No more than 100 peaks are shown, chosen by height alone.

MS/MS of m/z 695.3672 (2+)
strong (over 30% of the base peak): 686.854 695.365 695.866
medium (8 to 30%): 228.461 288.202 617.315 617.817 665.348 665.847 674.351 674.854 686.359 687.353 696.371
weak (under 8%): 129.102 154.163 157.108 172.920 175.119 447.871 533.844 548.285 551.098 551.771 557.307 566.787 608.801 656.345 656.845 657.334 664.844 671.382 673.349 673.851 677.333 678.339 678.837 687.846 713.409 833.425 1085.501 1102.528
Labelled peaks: 175.119 -> y1 +R, 288.202 -> y2 +L, 548.285 -> y4 +ME, 677.333 -> y5 +E, 833.425 -> y6 +R, 617.315 -> y10^2, 557.307 -> b5, 713.409 -> b6 +R, 1102.528 -> b9 +EME, 551.771 -> b9^2, 157.108 -> y1-H2O, 608.801 -> y10-NH3^2, 1085.501 -> b9-NH3, 686.359 -> precursor-H2O^2, 686.854 -> precursor-NH3^2, 695.365 -> precursor^2, 617.817 -> y10^2 M+1, 687.353 -> precursor-NH3^2 M+1, 695.866 -> precursor^2 M+1, 696.371 -> precursor^2 M+2
Putative IDs:
1) RATVEREMELR (99%)
Chemical formula: C56H100N20O19S; Monoisotopic mass: 1388.7194 Da; Measured neutral mass: 1388.720 Da; Order not fixed by the main ion series: A2-E5, M8-E9

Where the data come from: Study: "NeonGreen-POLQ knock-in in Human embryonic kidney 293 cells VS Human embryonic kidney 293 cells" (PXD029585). In terms of species, the sample is from Homo sapiens. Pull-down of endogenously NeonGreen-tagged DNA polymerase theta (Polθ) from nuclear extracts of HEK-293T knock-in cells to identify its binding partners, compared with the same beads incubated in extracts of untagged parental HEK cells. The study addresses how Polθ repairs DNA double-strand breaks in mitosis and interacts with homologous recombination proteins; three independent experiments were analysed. Conditions of this sample: strain: HEK-293T; material: nuclear extract; extract: mNeonGreen-Trap immunoprecipitation. Proteins were proteolysed with trypsin. Fragment spectra were generated by HCD and measured on Orbitrap Exploris 480.